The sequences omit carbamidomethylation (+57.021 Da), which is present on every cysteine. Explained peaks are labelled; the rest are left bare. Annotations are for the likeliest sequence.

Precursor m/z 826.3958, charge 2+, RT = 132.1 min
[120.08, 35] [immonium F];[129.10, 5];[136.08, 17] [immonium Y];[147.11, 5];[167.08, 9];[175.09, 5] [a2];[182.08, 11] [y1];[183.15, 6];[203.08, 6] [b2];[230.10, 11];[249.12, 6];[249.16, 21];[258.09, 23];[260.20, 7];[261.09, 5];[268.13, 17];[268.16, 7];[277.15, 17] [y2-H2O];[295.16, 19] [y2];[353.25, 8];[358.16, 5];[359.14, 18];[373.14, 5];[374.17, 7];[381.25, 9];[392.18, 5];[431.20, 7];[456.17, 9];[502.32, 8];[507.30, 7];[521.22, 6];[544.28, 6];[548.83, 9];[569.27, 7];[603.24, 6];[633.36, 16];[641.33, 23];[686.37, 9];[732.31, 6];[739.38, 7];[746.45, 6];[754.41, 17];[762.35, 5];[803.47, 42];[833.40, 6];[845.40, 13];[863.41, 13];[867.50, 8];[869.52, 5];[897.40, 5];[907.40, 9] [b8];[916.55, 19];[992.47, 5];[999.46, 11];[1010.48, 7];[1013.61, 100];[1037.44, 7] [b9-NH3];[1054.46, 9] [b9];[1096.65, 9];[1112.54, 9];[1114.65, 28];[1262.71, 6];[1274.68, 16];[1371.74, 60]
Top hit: AMLNEGYQFFGVLY
Conf.: 85%
Modified residues: none
Calculated monoisotopic mass: 1650.7752 Da
Precursor error: +1.1 ppm
Intensity explained: 16%
Bond coverage: 5 of 13
Precursor neutral mass: 1650.777 Da
Termini: one end was not made by the enzyme
Order not fixed by the main ion series: A1-M2, L3-Q8, F10-V12

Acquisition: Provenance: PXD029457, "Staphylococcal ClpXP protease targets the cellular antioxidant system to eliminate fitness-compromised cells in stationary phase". The sample was obtained from Staphylococcus aureus. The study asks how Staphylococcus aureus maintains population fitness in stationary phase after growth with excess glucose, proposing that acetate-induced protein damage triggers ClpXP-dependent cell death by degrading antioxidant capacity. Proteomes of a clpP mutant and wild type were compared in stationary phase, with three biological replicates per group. Protease used: trypsin. Acquisition was done on Orbitrap Fusion Lumos.